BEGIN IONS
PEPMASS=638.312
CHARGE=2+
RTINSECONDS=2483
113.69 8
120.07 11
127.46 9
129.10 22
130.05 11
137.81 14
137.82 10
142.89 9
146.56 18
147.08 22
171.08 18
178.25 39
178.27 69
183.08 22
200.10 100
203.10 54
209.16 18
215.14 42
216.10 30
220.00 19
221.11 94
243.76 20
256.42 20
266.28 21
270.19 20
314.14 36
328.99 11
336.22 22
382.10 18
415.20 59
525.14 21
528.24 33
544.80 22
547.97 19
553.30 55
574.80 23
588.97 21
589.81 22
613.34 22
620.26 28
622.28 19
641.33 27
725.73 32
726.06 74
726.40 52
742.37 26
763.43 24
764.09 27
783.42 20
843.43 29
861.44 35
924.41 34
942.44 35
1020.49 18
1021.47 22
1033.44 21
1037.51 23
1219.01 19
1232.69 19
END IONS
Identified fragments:
y1+: 120.07
y2+: 221.11
y9+: 861.44
b2+: 200.10
b3+: 314.14
b4+: 415.20
b10+: 942.44
y2-H2O+: 203.10
y9-H2O+: 843.43
b2-NH3+: 183.08
b10-H2O+: 924.41
b11-H2O+: 1037.51
PSGTNA internal: 528.24
ID: AQNTPSGTNALTT
Match confidence: high
Intensity explained: 33%; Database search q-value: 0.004; Source protein: CUGBP Elav-like family member 1 (CELF1, Q92879); Position in protein: 274-286; Order taken from the database: A1-Q2, P5-A10

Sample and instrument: Species sampled: Homo sapiens. The sample: clinical group: acute myeloid leukemia; extract: HLA-bound peptides (immunoprecipitation). Digestion: none; peptides measured without protease treatment. Fragmentation | HCD.